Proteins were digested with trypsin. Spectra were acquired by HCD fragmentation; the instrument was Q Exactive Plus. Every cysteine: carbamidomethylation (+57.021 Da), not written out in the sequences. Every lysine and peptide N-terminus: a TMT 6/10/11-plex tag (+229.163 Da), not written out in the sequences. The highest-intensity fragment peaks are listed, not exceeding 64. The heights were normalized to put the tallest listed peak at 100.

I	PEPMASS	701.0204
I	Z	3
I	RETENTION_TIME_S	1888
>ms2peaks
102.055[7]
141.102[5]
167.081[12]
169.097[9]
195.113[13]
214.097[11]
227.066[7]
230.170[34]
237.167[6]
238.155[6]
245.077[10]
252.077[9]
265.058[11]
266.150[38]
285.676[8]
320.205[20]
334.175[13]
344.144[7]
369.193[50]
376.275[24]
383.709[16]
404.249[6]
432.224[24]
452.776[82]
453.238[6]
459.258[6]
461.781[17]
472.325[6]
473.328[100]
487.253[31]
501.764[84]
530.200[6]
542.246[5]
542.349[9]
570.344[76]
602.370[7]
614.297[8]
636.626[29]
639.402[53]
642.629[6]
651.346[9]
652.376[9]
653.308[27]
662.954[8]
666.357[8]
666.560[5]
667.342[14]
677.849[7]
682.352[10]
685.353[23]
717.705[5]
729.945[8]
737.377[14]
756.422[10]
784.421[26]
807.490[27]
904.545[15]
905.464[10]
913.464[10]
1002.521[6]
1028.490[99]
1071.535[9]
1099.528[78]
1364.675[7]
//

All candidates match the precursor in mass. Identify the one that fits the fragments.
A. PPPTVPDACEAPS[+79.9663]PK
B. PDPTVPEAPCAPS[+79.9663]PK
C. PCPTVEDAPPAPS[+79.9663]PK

Candidate C. b and y ion matches: 6 for A, 6 for B and 16 for C.

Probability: 99%
Peak annotations: 102.055 [E immonium]; 141.102 [internal AP-28]; 169.097 [internal AP]; 195.113 [internal PP]; 227.066 [internal ED-18]; 230.170 [intact tag]; 237.167 [y(2)^2]; 245.077 [internal ED]; 265.058 [internal PS[+79.9663]]; 266.150 [internal APP]; 320.205 [y(4)-98^2]; 344.144 [internal VED]; 369.193 [y(4)^2]; 376.275 [y(1)]; 404.249 [y(6)-98^2]; 452.776 [y(7)-98^2]; 453.238 [y(6)^2]; 459.258 [a(2)]; 473.328 [y(2)]; 487.253 [b(2)]; 501.764 [y(7)^2]; 530.200 [internal PPAPS[+79.9663]]; 542.246 [internal PTVED]; 542.349 [y(3)-98]; 639.402 [y(4)-98]; 667.342 [b(4)-18]; 685.353 [b(4)]; 737.377 [y(4)]; 756.422 [a(5)]; 784.421 [b(5)]; 807.490 [y(6)-98]; 904.545 [y(7)-98]; 905.464 [y(6)]; 913.464 [b(6)]; 1002.521 [y(7)]; 1028.490 [b(7)]; 1071.535 [a(8)]; 1099.528 [b(8)]; 1364.675 [b(11)]